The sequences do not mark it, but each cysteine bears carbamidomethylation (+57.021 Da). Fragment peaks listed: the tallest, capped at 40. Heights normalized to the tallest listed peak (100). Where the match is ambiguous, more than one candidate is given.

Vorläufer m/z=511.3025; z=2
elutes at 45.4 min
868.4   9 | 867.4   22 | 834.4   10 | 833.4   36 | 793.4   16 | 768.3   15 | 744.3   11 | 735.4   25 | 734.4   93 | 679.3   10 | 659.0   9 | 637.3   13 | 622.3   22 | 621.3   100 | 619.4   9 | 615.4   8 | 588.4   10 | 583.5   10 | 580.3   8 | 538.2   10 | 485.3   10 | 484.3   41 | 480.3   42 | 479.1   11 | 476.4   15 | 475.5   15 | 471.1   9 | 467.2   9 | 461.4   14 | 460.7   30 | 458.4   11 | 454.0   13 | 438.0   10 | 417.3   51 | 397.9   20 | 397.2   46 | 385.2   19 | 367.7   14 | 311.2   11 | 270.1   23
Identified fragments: 385.2 (y3), 484.3 (y4), 621.3 (y5), 311.2 (y5 2+), 734.4 (y6), 367.7 (y6 2+), 833.4 (y7), 417.3 (y7 2+), 460.7 (y8 2+), 538.2 (b5), 637.3 (b6), 768.3 (b7), 867.4 (b8), 467.2 (y4-NH3), 270.1 (b3-H2O), 619.4 (b6-H2O), 485.3 (y4 isotope), 622.3 (y5 isotope), 735.4 (y6 isotope), 834.4 (y7 isotope), 868.4 (b8 isotope)
Rank 1: TSVLHVMVK[Label:13C(6)15N(2)], 99%
Elemental formula: C39[13C]6H80N10[15N]2O12S
Calculated mass: 1020.5881 Da
Error: +2.3 ppm
Explained intensity: 66%
Cleavages seen: 8 of 8
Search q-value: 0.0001
Protein: Pyruvate dehydrogenase phosphatase regulatory subunit, mitochondrial (PDPR, Q8NCN5)
Position in protein: 210-218
Taxon: Homo sapiens
Precursor neutral mass: 1020.590 Da
Stretches of unproven order: none

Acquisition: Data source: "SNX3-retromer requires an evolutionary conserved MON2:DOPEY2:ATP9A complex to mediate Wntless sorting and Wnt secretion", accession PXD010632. The sample was taken from Homo sapiens. SILAC-labelled (light/medium/heavy) RPE-1 cells lysed in NP40 buffer; GFP nanotrap immunoisolation; pooled beads eluted in LDS buffer; SDS-PAGE separation; LC-MS/MS on LTQ Orbitrap Velos. Conditions of this sample: strain: RPE-1; material: cell lysate; extract: GFP nanotrap immunoprecipitation; silac channels: GFP (light), GFP-SNX3 (medium), GFP-SNX12 (heavy). The enzyme used for digestion was trypsin. The instrument in this experiment was LTQ Orbitrap Velos; ions were fragmented by CID. Fragment tolerance: 0.5 m/z.